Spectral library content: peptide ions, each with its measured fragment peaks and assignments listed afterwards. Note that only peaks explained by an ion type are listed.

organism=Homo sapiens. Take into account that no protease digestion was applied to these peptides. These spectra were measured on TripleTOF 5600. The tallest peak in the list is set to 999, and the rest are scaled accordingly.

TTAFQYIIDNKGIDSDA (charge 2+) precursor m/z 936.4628
<pre>
101.072,346 immonium Q
136.077,999 immonium Y
185.089,369 b2-H2O
205.079,220 y2
256.132,559 b3-H2O
274.140,347 b3
531.257,337 b5-H2O
532.238,208 b5-NH3
705.333,265 y7
712.330,299 b6
791.391,210 y14-NH3++
819.386,264 y8
825.422,221 b7
934.410,656 y9
1047.506,410 y10
1323.650,216 y12
1352.686,194 b12
1434.676,233 y13-NH3
</pre>
Probability correct: 99%

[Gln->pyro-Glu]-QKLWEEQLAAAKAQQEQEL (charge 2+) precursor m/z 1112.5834
<pre>
240.135,537 b2
243.133,463 y2-H2O
353.216,426 b3
628.296,422 y5-H2O
668.340,402 b5
797.385,485 b6
925.437,928 b7
973.479,497 y8
1038.522,769 b8
1044.537,753 y9
1115.589,620 y10
1180.596,342 b10
1186.610,424 y11
1299.670,537 y12
1432.770,454 b13-H2O
1450.761,365 b13
1966.972,715 y17-H2O
2224.111,999 p
</pre>
Probability correct: 90%

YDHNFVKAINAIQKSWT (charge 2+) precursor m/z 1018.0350
<pre>
110.074,642 immonium H
136.075,999 immonium Y
299.171,235 int(AIN)
313.188,214 int(AIQ)
370.205,182 int(AINA)
398.149,257 b3-H2O
416.151,526 b3
498.242,168 int(HNFV)
503.260,168 y4-H2O
512.186,189 b4-H2O
521.280,491 y4
530.200,737 b4
649.276,329 a5
649.329,188 y5
659.269,291 b5-H2O
677.265,661 b5
776.342,446 b6
947.480,165 y8
957.463,485 b8-H2O
975.481,314 b8
1088.538,247 b9
1256.609,206 b11-NH3
1259.726,255 y11
1273.636,440 b11
1386.710,372 b12
1729.903,230 b15
1915.974,205 b16
</pre>
Probability correct: 99%